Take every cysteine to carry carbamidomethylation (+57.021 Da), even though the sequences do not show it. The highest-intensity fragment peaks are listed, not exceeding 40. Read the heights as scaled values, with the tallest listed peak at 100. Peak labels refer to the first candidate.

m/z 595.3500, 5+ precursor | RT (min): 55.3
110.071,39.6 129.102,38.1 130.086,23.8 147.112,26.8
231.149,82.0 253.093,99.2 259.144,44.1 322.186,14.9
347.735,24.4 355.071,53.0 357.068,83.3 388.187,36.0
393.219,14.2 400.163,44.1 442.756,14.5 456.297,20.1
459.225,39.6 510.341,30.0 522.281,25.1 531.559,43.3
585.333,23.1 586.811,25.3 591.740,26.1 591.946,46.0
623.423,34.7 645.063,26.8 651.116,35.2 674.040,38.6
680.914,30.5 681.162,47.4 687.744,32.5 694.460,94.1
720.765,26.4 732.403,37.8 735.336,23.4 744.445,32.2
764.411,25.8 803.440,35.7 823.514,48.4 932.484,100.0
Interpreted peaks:
| m/z | ion |
|---|---|
| 110.071 | Imm-H |
| 129.102 | y1-H2O |
| 130.086 | y1-NH3 |
| 147.112 | y1 |
| 253.093 | b2 |
| 322.186 | internal AIH |
| 347.735 | y6^2 |
| 400.163 | b3 |
| 510.341 | y4 |
| 591.740 | parent-H2O^5 |
| 591.946 | parent-NH3^5 |
| 623.423 | y5 |
| 687.744 | y19^3 |
| 694.460 | y6 |
| 720.765 | y20^3 |
| 732.403 | b13-NH3^2 |
| 744.445 | y21^3 |
Candidate sequences:
* DHFTKLAVEAVLRLKGSGNLEAIHIIK	0.90
PTMs: none | Calculated mass: 2971.6971 Da | Mass error: +5.5 ppm | Matched intensity: 42% | Organism: Homo sapiens | Residues the ladder does not order: D1-H2, T4-L6, E9-E21, H24-I26

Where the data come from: The biological source of the sample is Homo sapiens. The sample was digested using trypsin. These are HCD spectra.